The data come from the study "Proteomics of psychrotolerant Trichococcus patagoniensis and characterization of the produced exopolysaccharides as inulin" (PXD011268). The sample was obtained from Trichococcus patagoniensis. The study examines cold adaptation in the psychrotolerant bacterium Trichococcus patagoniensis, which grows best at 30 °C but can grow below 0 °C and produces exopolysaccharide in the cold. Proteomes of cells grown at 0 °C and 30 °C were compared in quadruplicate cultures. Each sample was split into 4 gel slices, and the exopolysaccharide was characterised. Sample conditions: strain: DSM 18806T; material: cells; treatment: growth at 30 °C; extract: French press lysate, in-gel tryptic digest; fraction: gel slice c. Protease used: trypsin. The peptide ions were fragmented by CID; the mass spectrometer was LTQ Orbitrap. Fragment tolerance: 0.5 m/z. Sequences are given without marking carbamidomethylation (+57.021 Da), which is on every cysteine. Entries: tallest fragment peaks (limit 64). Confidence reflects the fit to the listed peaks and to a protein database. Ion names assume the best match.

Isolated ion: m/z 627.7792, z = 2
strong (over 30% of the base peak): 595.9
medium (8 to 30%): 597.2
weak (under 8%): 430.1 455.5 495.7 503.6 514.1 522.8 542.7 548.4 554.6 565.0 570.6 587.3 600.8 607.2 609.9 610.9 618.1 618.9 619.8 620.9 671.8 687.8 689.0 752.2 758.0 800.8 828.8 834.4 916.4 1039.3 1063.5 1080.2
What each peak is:
ion	m/z
b7	752.2
p-H2O++	618.9
Best match: M[+15.9949]ESAMEGTNIR
Probability: 0.50
Other candidates: MESAM[+15.9949]EGTNIR 0.40
The peaks do not settle the modification site.
Protein match: NADP-dependent 3-hydroxy acid dehydrogenase YdfG (C8U37_11238, A0A2T5IIW0)